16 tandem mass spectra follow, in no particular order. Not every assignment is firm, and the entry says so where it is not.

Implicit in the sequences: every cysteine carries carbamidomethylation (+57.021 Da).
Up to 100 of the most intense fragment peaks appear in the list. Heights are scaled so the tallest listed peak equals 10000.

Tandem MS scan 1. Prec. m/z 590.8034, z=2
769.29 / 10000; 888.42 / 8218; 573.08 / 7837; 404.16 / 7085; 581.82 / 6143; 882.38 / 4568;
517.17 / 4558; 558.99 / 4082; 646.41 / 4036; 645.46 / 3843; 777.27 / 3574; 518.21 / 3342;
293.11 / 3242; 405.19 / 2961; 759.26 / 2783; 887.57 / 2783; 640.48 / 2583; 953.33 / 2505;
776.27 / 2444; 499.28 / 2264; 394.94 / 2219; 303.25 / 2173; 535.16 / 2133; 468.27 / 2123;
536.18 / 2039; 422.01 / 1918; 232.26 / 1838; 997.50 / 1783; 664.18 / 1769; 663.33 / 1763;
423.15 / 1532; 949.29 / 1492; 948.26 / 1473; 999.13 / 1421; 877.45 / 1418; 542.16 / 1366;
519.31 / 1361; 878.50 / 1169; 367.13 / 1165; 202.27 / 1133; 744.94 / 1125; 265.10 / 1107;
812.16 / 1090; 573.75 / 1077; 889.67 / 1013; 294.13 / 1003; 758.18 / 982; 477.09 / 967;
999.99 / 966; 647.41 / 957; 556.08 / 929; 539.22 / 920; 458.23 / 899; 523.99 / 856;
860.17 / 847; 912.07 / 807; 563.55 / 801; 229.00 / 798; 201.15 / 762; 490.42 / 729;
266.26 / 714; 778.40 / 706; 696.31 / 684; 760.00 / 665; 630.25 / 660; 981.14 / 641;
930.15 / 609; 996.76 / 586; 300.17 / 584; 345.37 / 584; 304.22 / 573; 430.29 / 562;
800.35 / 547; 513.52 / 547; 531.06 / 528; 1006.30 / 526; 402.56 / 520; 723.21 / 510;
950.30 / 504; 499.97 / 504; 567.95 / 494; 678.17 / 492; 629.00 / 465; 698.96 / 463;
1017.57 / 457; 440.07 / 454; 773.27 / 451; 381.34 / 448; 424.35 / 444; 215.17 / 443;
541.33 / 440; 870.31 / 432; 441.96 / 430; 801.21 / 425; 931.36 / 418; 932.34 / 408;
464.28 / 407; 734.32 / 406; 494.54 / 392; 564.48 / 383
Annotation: no assignments
Candidate peptides: no confident match
Precursor neutral mass: 1179.592 Da

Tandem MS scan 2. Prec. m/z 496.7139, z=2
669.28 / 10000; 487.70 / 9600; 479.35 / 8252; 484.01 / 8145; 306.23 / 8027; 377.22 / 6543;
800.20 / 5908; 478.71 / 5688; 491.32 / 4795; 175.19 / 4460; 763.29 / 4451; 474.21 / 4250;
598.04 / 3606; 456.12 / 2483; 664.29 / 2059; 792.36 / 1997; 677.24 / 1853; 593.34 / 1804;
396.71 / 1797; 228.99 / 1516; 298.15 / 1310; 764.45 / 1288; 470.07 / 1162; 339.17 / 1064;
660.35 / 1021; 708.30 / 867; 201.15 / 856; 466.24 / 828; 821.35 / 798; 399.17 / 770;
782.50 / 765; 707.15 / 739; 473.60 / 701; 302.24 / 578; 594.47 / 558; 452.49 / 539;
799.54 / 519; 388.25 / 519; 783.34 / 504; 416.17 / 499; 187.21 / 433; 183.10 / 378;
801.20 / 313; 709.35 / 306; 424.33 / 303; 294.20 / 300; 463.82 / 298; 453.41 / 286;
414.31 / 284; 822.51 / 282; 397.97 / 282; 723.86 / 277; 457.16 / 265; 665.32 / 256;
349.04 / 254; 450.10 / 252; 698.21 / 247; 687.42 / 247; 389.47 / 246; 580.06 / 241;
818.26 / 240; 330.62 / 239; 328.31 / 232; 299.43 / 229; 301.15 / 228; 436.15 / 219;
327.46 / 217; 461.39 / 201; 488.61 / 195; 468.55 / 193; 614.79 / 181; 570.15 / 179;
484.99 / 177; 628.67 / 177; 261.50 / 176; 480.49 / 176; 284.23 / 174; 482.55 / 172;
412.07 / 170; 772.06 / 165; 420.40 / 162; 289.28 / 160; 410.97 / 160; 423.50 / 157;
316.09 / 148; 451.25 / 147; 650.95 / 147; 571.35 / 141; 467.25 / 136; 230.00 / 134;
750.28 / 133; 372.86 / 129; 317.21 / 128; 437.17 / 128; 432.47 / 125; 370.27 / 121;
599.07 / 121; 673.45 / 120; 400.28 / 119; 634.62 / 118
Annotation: 175.19 is y1; 306.23 is y2; 377.22 is y3; 491.32 is y4; 677.24 is y5; 339.17 is y5(2+); 792.36 is y6; 396.71 is y6(2+); 201.15 is b2; 687.42 is b6; 818.26 is b7; 660.35 is y5-NH3; 183.10 is b2-H2O; 298.15 is b3-H2O; 669.28 is b6-H2O; 487.70 is prec-H2O(2+)
Candidate peptides:
1. EADWNAMR 98%
Modifications: none
Chemical formula: C41H61N13O14S
Precursor neutral mass: 991.413 Da
Order not fixed by the main ion series: E1-A2

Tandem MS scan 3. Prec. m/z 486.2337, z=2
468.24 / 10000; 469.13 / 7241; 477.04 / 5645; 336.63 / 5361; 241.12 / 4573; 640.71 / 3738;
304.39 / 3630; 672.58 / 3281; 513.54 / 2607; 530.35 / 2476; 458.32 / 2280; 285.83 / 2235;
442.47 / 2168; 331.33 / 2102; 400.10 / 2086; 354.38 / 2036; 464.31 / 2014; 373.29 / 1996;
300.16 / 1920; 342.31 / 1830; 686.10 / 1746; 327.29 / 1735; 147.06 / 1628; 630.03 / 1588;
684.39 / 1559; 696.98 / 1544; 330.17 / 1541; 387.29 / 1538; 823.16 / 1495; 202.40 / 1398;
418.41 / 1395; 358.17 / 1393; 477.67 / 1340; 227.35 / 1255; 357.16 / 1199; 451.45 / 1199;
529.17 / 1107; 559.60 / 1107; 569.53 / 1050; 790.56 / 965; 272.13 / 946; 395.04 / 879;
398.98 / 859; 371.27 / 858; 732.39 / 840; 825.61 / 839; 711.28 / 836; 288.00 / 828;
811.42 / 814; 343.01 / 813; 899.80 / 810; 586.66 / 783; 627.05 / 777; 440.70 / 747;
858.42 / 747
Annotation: no assignments
Candidate peptides: none found
Precursor neutral mass: 970.453 Da

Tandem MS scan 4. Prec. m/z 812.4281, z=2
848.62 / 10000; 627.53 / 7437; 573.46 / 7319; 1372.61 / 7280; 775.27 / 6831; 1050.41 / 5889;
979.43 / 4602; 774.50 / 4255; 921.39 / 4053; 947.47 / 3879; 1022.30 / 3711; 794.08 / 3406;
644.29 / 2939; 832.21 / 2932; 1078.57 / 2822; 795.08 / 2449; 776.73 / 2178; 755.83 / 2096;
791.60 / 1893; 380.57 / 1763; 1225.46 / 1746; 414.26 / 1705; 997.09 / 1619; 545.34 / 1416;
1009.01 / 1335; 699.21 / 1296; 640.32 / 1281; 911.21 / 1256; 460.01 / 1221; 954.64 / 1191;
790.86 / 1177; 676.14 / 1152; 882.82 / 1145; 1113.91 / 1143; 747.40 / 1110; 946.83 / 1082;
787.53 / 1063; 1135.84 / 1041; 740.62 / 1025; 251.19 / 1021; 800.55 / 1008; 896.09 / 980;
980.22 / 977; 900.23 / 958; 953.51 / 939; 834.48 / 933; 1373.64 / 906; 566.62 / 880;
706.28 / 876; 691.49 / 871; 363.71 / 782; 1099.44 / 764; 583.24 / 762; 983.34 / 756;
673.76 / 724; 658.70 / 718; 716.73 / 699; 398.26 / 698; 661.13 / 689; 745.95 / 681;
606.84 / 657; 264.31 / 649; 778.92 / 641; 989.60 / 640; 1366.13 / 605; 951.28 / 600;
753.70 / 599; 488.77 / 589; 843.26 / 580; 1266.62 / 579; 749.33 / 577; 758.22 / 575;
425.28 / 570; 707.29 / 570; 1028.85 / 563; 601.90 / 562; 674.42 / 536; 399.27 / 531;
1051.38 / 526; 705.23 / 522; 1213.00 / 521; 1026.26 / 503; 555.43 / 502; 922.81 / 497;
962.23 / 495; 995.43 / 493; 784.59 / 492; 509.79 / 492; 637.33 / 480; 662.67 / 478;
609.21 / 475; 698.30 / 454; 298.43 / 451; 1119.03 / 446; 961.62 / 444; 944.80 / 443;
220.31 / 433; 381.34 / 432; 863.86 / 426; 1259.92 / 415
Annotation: 627.53 is y6; 774.50 is y7; 921.39 is y8; 1022.30 is y9; 1266.62 is y11; 609.21 is y6-H2O; 832.21 is b8-H2O; 979.43 is b9-H2O
Candidate peptides:
1. NGSVMLTFFPAVGQR 80%
2. other 20%
Precursor neutral mass: 1622.842 Da

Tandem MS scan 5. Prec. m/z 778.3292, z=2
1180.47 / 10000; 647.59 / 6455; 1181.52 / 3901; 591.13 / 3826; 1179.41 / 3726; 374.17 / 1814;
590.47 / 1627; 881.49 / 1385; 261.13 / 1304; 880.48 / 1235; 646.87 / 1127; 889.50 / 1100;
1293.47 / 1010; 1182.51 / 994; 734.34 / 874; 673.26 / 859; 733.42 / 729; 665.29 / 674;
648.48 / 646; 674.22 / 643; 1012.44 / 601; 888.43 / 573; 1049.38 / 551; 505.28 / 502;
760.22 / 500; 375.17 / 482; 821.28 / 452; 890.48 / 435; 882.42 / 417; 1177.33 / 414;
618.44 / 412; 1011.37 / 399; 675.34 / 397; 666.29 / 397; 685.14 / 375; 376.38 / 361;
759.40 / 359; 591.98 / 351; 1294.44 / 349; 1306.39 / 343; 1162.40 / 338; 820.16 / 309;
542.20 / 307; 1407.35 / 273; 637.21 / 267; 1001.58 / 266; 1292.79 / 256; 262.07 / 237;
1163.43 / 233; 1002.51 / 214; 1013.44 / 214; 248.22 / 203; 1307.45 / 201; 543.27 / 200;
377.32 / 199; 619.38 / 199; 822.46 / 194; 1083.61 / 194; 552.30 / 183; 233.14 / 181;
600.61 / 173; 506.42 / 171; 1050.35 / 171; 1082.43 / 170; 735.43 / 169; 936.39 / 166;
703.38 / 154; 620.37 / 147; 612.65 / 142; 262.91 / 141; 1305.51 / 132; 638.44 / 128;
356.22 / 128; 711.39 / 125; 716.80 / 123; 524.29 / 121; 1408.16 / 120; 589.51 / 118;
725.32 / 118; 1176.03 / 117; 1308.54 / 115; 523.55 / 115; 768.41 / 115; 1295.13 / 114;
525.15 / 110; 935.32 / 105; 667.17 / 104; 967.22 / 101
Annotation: no assignments
Candidate peptides: no peptide assigned
Precursor neutral mass: 1554.644 Da

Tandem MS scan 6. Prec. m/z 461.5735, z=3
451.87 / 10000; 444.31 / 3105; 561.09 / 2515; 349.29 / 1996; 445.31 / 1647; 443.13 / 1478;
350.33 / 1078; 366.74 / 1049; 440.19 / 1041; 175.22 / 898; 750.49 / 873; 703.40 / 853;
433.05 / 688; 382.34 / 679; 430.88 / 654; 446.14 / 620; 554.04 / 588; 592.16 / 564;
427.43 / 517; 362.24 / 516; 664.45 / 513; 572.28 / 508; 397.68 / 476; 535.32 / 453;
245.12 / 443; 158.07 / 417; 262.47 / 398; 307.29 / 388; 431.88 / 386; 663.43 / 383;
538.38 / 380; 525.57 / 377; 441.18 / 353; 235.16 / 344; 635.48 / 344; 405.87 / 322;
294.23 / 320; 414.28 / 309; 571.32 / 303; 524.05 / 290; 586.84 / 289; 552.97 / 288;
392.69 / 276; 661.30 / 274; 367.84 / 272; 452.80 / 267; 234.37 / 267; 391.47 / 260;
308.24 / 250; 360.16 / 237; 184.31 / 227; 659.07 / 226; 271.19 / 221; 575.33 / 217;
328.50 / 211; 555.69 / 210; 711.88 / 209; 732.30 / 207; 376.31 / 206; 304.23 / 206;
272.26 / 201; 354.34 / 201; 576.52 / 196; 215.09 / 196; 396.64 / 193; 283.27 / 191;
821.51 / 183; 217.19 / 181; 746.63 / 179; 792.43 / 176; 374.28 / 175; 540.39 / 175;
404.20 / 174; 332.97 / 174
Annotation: no assignments
Candidate peptides: not identified
Precursor neutral mass: 1381.699 Da

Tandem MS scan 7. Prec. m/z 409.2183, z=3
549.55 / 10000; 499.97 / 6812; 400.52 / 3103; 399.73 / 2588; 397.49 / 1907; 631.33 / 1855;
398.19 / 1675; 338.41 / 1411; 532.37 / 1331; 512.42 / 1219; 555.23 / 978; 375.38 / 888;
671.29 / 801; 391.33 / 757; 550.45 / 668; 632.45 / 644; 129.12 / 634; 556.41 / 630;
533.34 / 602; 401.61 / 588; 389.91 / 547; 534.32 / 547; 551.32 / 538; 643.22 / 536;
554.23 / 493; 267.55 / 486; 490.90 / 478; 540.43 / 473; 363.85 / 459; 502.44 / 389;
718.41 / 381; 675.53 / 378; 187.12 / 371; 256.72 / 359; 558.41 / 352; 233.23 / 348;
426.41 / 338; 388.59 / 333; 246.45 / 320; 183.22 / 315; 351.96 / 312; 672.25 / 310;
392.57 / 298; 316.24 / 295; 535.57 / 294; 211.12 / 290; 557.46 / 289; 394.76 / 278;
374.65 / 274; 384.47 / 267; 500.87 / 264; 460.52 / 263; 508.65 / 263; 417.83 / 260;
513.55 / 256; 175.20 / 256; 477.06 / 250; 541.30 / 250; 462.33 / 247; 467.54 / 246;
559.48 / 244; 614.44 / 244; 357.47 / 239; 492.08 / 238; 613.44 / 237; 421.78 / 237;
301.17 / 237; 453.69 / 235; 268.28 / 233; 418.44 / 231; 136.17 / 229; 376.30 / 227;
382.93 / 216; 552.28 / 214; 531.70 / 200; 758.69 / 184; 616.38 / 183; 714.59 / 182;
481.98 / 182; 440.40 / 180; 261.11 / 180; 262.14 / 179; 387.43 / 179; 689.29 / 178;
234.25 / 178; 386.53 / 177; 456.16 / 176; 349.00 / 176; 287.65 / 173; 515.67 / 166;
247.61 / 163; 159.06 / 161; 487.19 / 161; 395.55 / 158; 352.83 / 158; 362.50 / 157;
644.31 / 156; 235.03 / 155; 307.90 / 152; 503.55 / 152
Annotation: 175.20 is y1; 375.38 is y3; 512.42 is y4; 675.53 is y5; 338.41 is y5(2+); 499.97 is y8(2+); 549.55 is y9(2+); 398.19 is y6-H2O(2+) or y6-NH3(2+); 136.17 is Imm-Y; 376.30 is y3+i; 513.55 is y4+i
Candidate peptides:
1. KVGEHYHSLR 55%
2. other 45%
Precursor neutral mass: 1224.633 Da

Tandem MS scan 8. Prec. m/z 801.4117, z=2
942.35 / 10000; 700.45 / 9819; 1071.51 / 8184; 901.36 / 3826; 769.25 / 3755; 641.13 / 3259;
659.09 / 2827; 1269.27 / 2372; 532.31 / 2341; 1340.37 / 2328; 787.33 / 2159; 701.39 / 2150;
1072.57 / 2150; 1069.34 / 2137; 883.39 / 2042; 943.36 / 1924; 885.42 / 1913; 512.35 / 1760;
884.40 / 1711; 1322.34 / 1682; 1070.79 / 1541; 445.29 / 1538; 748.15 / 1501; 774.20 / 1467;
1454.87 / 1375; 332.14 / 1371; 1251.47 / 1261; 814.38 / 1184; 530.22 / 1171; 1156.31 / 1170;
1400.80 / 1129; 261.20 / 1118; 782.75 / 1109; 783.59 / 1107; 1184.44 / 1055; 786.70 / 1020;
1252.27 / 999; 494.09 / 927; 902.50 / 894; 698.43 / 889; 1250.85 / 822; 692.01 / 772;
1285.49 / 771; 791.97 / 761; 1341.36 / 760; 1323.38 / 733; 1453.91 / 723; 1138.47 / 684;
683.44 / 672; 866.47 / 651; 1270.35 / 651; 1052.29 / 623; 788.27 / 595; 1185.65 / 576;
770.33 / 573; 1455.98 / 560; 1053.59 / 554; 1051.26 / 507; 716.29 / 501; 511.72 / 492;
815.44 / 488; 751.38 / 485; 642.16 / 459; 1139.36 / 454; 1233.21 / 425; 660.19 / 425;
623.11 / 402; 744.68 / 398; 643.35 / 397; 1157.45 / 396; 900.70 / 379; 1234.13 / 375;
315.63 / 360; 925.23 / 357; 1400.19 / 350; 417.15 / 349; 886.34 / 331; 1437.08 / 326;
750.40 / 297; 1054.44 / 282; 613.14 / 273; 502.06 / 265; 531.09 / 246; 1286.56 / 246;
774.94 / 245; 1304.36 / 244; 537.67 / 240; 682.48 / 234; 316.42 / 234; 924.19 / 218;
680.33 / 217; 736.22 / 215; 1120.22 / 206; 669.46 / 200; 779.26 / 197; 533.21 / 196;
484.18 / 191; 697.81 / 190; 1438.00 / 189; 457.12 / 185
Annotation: 261.20 is y2; 332.14 is y3; 445.29 is y4; 532.31 is y5; 700.45 is y7; 814.38 is y8; 885.42 is y9; 942.35 is y10; 1071.51 is y11; 1184.44 is y12; 1285.49 is y13; 1400.80 is y14; 750.40 is y15(2+); 417.15 is b4; 530.22 is b5; 659.09 is b6; 716.29 is b7; 787.33 is b8; 901.36 is b9; 1069.34 is b11; 1156.31 is b12; 1340.37 is b14; 1454.87 is b15; 682.48 is y7-H2O; 683.44 is y7-NH3; 1053.59 is y11-H2O; 512.35 is b5-H2O; 641.13 is b6-H2O; 698.43 is b7-H2O; 769.25 is b8-H2O; 883.39 is b9-H2O; 1052.29 is b11-NH3; 1138.47 is b12-H2O; 1251.47 is b13-H2O; 791.97 is prec-H2O(2+); 531.09 is b5+i; 533.21 is y5+i; 642.16 is b6-H2O+i; 660.19 is b6+i; 701.39 is y7+i; 770.33 is b8-H2O+i; 788.27 is b8+i; 815.44 is y8+i; 886.34 is y9+i; 902.50 is b9+i; 943.36 is y10+i; 1072.57 is y11+i; 1157.45 is b12+i; 1286.56 is y13+i; 1341.36 is b14+i; 1455.98 is b15+i
Candidate peptides:
1. TVDTLEGANPASLANK at M+1 90%
Modifications: none
Chemical formula: C67H113N19O26
Precursor neutral mass: 1600.809 Da (M+1 peak)
Order not fixed by the main ion series: P10-A11

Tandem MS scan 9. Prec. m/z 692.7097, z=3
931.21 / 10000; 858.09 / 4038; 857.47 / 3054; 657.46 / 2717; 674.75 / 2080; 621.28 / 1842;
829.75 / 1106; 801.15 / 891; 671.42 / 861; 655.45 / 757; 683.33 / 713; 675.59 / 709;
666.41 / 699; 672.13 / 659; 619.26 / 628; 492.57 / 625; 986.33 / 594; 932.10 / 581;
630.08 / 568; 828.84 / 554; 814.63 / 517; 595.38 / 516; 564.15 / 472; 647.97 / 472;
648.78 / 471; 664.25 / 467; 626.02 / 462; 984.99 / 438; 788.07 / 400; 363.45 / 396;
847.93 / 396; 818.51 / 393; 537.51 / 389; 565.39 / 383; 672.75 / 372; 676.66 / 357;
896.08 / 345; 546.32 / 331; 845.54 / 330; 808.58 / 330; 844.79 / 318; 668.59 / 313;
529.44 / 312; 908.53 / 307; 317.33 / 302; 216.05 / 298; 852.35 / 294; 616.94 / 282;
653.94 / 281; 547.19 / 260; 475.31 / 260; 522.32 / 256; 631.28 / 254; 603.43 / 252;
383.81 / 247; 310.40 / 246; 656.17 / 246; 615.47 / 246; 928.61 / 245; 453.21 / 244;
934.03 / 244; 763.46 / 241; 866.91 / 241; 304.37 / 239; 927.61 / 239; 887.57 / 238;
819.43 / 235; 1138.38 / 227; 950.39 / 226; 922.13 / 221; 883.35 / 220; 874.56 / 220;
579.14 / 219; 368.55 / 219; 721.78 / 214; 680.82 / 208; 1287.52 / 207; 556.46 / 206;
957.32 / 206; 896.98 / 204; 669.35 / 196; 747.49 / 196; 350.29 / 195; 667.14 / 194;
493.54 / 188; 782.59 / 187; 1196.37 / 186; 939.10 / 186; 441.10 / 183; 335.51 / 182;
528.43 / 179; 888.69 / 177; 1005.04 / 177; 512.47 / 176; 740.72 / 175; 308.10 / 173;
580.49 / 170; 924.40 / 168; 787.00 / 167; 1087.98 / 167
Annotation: no assignments
Candidate peptides: unknown
Precursor neutral mass: 2075.107 Da

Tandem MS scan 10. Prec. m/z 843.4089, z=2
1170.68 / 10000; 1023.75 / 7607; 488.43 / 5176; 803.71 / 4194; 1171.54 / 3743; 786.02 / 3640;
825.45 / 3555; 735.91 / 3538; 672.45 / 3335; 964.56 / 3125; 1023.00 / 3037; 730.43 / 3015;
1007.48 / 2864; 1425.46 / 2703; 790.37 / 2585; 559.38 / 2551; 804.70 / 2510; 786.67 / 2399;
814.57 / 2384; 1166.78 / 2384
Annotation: 488.43 is y4; 559.38 is y5; 672.45 is y6; 803.71 is y7; 1023.75 is y9; 1170.68 is y10; 804.70 is y7+i; 1171.54 is y10+i
Candidate peptides:
1. VGDDEFGYMLADILK 90%
Modifications: none
Chemical formula: C76H116N16O25S
Precursor neutral mass: 1684.803 Da
Order not fixed by the main ion series: V1-E5, G7-Y8, D12-K15

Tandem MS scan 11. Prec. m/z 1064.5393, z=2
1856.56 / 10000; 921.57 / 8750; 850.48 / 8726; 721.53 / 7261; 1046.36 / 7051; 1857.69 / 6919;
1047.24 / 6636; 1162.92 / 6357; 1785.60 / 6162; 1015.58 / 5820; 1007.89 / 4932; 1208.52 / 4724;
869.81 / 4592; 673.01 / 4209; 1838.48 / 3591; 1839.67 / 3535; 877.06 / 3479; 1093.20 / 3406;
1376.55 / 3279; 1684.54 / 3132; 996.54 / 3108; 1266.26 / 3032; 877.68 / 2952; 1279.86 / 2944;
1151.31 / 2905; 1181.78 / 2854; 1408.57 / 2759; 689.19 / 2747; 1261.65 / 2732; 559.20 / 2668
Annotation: 721.53 is y6; 850.48 is y7; 921.57 is y8; 1181.78 is y10; 673.01 is y11(2+); 1007.89 is y17(2+); 1684.54 is b14; 1785.60 is b15; 1261.65 is b11-NH3
Candidate peptides:
1. LNTNVLEYFLAENYTAPR 95%
Modifications: none
Chemical formula: C97H146N24O30
Precursor neutral mass: 2127.064 Da
Order not fixed by the main ion series: N2-E7, F9-L10, N13-Y14, A16-R18

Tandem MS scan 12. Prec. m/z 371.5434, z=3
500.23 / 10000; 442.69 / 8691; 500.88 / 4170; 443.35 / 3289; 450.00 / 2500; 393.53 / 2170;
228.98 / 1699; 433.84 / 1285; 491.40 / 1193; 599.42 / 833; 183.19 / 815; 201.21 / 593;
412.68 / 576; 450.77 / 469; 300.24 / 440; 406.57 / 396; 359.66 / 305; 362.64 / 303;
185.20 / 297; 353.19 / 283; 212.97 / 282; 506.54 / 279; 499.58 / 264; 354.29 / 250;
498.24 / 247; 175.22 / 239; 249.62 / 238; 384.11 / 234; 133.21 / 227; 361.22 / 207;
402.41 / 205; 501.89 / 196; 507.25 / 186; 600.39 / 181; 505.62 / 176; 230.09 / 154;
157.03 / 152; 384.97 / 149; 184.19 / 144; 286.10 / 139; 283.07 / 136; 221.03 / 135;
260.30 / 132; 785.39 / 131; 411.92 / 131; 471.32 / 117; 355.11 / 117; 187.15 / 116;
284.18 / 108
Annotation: 175.22 is y1; 361.22 is y3; 498.24 is y4; 249.62 is y4(2+); 599.42 is y5; 393.53 is y6(2+); 442.69 is y7(2+); 500.23 is y8(2+); 228.98 is b2; 433.84 is y7-H2O(2+); 491.40 is y8-H2O(2+); 201.21 is a2; 600.39 is y5+i
Candidate peptides:
1. IDVWTHSVR 98%
Modifications: none
Chemical formula: C50H77N15O14
Precursor neutral mass: 1111.608 Da
Order not fixed by the main ion series: S7-V8

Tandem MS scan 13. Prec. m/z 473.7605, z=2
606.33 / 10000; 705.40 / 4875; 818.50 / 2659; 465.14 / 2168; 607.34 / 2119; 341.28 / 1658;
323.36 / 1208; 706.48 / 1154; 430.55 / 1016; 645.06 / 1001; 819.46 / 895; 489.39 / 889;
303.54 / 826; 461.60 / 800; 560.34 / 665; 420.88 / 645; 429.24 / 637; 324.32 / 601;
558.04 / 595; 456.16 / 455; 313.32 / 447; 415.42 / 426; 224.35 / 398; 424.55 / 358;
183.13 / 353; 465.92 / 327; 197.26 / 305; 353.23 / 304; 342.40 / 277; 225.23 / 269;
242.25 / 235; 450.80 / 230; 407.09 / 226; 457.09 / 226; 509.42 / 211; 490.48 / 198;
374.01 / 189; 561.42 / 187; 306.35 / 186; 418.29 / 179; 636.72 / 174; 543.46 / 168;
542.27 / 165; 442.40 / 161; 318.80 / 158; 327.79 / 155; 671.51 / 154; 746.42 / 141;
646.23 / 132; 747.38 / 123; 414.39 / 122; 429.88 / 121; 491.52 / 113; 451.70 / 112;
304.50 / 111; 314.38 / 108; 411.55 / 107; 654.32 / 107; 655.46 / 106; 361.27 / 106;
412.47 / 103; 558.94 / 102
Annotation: 509.42 is y4; 606.33 is y5; 303.54 is y5(2+); 705.40 is y6; 353.23 is y6(2+); 818.50 is y7; 242.25 is b2; 341.28 is b3; 224.35 is b2-H2O; 323.36 is b3-H2O; 313.32 is a3; 465.14 is prec-H2O(2+); 607.34 is y5+i; 706.48 is y6+i; 819.46 is y7+i
Candidate peptides:
1. KIVPSSCR 80%
2. other 20%
Precursor neutral mass: 945.506 Da

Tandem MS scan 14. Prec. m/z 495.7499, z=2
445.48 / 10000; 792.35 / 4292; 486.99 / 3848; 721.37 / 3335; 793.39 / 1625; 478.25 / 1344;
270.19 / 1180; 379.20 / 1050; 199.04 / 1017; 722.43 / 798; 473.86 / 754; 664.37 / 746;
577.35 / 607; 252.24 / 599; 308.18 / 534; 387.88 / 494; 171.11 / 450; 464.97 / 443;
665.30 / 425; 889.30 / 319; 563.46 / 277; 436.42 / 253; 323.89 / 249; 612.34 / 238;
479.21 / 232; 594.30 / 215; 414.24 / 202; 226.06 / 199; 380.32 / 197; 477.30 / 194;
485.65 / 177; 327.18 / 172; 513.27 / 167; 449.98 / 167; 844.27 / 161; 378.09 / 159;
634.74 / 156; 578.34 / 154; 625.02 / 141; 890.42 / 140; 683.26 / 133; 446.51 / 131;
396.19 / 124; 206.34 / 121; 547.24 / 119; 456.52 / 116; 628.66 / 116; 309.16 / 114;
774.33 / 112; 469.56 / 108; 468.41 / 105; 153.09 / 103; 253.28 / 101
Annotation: no assignments
Candidate peptides: not identified
Precursor neutral mass: 989.485 Da

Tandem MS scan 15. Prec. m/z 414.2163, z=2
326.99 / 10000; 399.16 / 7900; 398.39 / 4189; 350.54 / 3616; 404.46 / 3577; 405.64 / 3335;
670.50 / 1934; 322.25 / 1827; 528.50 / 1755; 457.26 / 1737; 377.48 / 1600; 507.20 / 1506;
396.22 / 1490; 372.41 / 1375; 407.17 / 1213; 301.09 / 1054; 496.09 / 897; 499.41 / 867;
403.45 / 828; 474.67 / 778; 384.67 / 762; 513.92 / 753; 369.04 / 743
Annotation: no assignments
Candidate peptides: none found
Precursor neutral mass: 826.418 Da

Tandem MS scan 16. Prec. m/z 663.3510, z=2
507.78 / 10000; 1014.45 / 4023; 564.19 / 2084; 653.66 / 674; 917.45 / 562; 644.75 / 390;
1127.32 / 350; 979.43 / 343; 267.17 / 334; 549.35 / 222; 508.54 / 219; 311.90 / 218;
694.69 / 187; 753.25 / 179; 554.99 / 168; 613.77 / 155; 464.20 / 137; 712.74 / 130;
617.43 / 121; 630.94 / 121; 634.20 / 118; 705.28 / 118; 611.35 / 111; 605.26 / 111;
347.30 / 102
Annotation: 917.45 is y9; 1014.45 is y10; 507.78 is y10(2+); 1127.32 is y11; 564.19 is y11(2+); 979.43 is b10
Candidate peptides:
1. VVIPPGVSDDEAK 90%
Modifications: none
Chemical formula: C58H96N14O21
Precursor neutral mass: 1324.687 Da
Order not fixed by the main ion series: P5-D10, E11-K13

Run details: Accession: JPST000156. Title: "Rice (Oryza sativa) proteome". The sample originates from Oryza sativa. Tryptic digests of cultured rice cell proteins, optionally fractionated by SCX or IEF; nanoLC-MS/MS on an LTQ Orbitrap hybrid ion trap-orbitrap. The sample was digested using trypsin. The instrument was LTQ Orbitrap. Expect fragment mass errors of up to 0.5 m/z.